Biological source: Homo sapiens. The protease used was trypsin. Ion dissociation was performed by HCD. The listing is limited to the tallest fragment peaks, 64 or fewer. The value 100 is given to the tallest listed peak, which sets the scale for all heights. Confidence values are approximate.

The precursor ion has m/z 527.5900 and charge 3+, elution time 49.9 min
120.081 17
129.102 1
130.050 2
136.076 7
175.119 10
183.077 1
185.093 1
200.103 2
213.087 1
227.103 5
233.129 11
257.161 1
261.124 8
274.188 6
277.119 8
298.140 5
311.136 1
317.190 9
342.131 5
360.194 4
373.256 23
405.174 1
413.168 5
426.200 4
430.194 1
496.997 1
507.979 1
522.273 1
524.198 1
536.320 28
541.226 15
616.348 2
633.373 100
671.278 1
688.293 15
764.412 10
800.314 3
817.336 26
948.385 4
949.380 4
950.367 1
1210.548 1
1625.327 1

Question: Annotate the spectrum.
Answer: imm F at 120.081 | imm Y at 136.076 | y1 at 175.119 | a2 at 185.093 | int(AQ) at 200.103 | b2 at 213.087 | int(PE) at 227.103 | int(PY-28) at 233.129 | y2-17 at 257.161 | int(PY) at 261.124 | y2 at 274.188 | int(FE) at 277.119 | int(PEA) at 298.140 | y5(2+) at 317.190 | b3 at 342.131 | int(PYV) at 360.194 | y3 at 373.256 | b4 at 413.168 | int(PEAQ) at 426.200 | b5-17 at 524.198 | y4 at 536.320 | b5 at 541.226 | y5-17 at 616.348 | y5 at 633.373 | b6 at 688.293 | y6 at 764.412 | b7-17 at 800.314 | b7 at 817.336 | b8 at 948.385

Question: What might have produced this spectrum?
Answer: DPEAQFEMPYVVR, probability 90%

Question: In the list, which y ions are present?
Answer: y1, y2, y3, y4, y5 and y6.